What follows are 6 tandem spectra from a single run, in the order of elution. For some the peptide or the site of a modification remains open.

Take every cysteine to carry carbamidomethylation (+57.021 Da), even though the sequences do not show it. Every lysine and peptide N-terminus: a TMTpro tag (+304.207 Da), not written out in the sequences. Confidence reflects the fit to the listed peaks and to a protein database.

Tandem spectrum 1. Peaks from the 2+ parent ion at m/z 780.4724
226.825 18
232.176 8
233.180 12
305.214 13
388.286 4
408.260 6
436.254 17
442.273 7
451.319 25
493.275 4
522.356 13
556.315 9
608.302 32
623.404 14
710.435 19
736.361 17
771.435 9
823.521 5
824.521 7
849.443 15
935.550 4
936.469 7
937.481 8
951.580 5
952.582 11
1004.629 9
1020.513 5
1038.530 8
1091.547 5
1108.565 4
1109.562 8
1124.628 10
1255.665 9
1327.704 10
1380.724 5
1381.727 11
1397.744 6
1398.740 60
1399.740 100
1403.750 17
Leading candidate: HNPELTLK
Est. probability: 90%
Modifications: only the fixed ones | Theoretical neutral mass: 1558.9328 Da | Mass error: -1.6 ppm | Species: Bdellovibrio bacteriovorus
Fragment assignments: y_1 at 451.319 | cleaved tag at 305.214 | y_6 at 1004.629 | b_2 at 556.315 | b_1 at 442.273
Probable co-eluting peptide: MGDQLSTAK (2+, m/z 779.94): b_2 at 493.275 | y_2 at 522.356 | b_3 at 608.302 | y_3 at 623.404 | y_4 at 710.435 | b_4 at 736.361 | y_5 at 823.521 | b_5 at 849.443 | y_6 at 951.580 | b_8 at 1108.565

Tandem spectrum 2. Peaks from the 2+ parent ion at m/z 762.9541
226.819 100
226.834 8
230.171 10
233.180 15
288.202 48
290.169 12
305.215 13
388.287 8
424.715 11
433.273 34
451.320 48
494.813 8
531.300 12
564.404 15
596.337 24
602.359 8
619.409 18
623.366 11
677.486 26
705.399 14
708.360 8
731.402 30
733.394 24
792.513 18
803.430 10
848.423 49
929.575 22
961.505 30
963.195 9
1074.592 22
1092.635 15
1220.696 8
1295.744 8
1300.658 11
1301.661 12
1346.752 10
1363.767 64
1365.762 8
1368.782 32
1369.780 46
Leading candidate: QYHDLIK
Est. probability: 99%
Modifications: only the fixed ones | Theoretical neutral mass: 1523.8957 Da | Mass error: -1.4 ppm | Species: Bdellovibrio bacteriovorus
Fragment assignments: b_4 at 848.423 | y_1 at 451.320 | b_1 at 433.273 | b_5 at 961.505 | y_3 at 677.486 | b_2 at 596.337 | b_3 at 733.394 | y_5 at 929.575 | b_6 at 1074.592 | y_4 at 792.513 | y_2 at 564.404 | y_6 at 1092.635 | a_3 at 705.399 | cleaved tag at 305.215 | b_4++ at 424.715

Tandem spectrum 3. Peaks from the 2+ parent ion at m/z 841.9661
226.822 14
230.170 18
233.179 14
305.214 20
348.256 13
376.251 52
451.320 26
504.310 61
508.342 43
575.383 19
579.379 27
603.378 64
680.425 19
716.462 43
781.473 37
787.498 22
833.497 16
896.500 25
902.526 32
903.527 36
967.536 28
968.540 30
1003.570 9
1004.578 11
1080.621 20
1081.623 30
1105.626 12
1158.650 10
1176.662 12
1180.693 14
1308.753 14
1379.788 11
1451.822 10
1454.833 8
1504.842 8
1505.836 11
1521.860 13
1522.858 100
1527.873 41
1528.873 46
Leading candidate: TGNYELSYK
Est. probability: 60%
Fragment assignments: y_1 at 451.320 | cleaved tag at 305.214

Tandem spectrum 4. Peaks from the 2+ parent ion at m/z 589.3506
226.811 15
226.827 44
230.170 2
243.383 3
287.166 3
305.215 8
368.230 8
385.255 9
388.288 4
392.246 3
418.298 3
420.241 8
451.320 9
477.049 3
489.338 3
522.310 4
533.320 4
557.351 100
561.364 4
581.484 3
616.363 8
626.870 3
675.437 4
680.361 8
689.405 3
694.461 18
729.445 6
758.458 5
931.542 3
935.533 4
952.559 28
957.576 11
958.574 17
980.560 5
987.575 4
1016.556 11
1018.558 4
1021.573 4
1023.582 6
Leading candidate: DIM[Oxidation]LPLR
Est. probability: 85%
Alternatives: DLM[Oxidation]IPLR 5%
The I/L forms fit the peaks equally well.
Modifications: oxidation on M3 | Theoretical neutral mass: 1176.6861 Da | Mass error: +0.4 ppm
Fragment assignments (first sequence): precursor-CH4SO++ at 557.351 | y_6-CH4SO at 694.461 | y_3 at 385.255 | b_1 at 420.241 | b_3-CH4SO at 616.363 | y_3-NH3 at 368.230 | b_3 at 680.361 | cleaved tag at 305.215 | b_4-CH4SO at 729.445 | y_6 at 758.458 | b_2 at 533.320 | a_1 at 392.246

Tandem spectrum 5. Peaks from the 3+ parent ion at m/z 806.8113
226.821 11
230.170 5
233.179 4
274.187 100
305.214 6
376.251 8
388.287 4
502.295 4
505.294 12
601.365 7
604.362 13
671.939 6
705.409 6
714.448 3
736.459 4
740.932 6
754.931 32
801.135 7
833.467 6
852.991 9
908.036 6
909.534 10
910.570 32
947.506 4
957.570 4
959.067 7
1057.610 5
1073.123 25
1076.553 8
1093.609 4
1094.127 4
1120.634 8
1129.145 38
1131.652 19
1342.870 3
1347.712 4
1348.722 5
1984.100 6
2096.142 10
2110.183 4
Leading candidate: AEVTQNEKPVIVLDVR
Est. probability: 99%
Modifications: only the fixed ones | Theoretical neutral mass: 2417.4139 Da | Mass error: -0.8 ppm | Species: Bdellovibrio bacteriovorus
Fragment assignments: y_2 at 274.187 | b_8++ at 754.931 | y_8 at 910.570 | b_14++ at 1073.123 | b_3 at 604.362 | b_2 at 505.294 | b_11++ at 909.534 | b_10++ at 852.991 | b_7 at 1076.553 | b_1 at 376.251 | precursor-NH3+++ at 801.135 | b_12++ at 959.067 | y_5 at 601.365 | y_9++ at 671.939 | b_5 at 833.467 | b_4 at 705.409 | cleaved tag at 305.214 | y_13++ at 908.036 | b_6 at 947.506 | y_14++ at 957.570 | y_4 at 502.295 | y_10++ at 736.459 | y_9 at 1342.870 | y_6 at 714.448

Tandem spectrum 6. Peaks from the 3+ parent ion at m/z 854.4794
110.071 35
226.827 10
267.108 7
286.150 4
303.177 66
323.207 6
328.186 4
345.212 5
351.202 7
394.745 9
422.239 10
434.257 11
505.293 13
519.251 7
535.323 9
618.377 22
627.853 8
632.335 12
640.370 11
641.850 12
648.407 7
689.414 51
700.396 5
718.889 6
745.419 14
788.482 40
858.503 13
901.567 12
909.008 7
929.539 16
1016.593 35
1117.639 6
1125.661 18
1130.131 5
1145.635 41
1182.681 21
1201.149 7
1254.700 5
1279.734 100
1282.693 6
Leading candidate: EALAVLDEHPGPVALIITDQR
Est. probability: 99%
Modifications: only the fixed ones | Theoretical neutral mass: 2560.4185 Da | Mass error: -0.8 ppm | Species: Bdellovibrio bacteriovorus
Fragment assignments: y_12 at 1279.734 | y_2 at 303.177 | b_4 at 689.414 | b_8 at 1145.635 | b_5 at 788.482 | b_7 at 1016.593 | Imm-H at 110.071 | b_3 at 618.377 | y_11 at 1182.681 | y_10 at 1125.661 | y_8 at 929.539 | y_6 at 745.419 | b_2 at 505.293 | y_7 at 858.503 | b_6 at 901.567 | b_9++ at 641.850 | y_5 at 632.335 | y_12++ at 640.370 | b_1 at 434.257 | internal PGPVA at 422.239 | internal PGPVAL at 535.323 | internal EH at 267.108 | b_15++ at 909.008 | internal PGPV at 351.202 | y_4 at 519.251 | b_9 at 1282.693 | a_8 at 1117.639 | b_11++ at 718.889 | b_19++ at 1130.131 | a_9 at 1254.700 | internal VLD at 328.186 | y_2-NH3 at 286.150

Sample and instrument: The sample is from Bdellovibrio bacteriovorus HD100. Protease for the digest: trypsin. Run on Orbitrap Fusion Lumos.